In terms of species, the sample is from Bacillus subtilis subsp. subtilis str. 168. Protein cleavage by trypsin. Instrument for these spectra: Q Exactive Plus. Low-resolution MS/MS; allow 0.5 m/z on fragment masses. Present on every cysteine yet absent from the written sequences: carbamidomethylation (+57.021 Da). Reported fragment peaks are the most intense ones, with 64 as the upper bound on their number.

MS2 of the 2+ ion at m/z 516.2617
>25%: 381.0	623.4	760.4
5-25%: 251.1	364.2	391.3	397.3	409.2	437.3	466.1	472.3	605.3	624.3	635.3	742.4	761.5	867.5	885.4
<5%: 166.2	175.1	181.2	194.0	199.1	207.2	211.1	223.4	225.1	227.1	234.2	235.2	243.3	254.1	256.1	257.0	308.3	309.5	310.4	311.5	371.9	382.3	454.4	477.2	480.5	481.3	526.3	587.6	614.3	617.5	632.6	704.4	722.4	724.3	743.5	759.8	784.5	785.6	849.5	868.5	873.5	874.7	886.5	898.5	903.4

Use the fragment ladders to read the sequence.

The neutral mass calculated from the precursor m/z 516.2617 and charge 2+ is 1030.509 Da.

From a start of water plus a proton (19.018), the y ions read from the C-terminal end:
y(n) 397.3: +378.3 = an unresolved gap
y(n) 526.3: +129.0 = E
y(n) 623.4: +97.1 = P
y(n) 760.4: +137.0 = H
Remaining mass between the last y ion and MH+: 271.1 = a gap, perhaps D + R

b ladder (N-terminus first), start = proton (1.007):
b(n) 409.2: +408.2 = an unresolved gap
b(n) 635.3: +226.1 = a gap, perhaps E + P, or L/I + L/I
b(n) 722.4: +87.1 = S
b(n) 885.4: +163.0 = Y
Gap from the last b ion to MH+ - H2O: 128.1 = K/Q

These steps get as far as <271.1>HPESY(K/Q), leaving the gaps open.

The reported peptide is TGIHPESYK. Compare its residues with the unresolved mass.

271.1 = TGI (calculated 271.153)
Calculated mass 1030.508 Da; observed 1030.509 Da.

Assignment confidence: very strong, 99%
Fragment assignments: b3-H2O = 254.1 | y6^2 = 381.0 | b4-H2O = 391.3 | y3 = 397.3 | b4 = 409.2 | y7^2 = 437.3 | y8^2 = 466.1 | y4 = 526.3 | y5-H2O = 605.3 | y5 = 623.4 | y5 M+1 = 624.3 | b6 = 635.3 | b7 = 722.4 | y6-H2O = 742.4 | y6-H2O M+1 = 743.5 | y6 = 760.4 | y6 M+1 = 761.5 | b8-H2O = 867.5 | b8-H2O M+1 = 868.5 | b8 = 885.4 | b8 M+1 = 886.5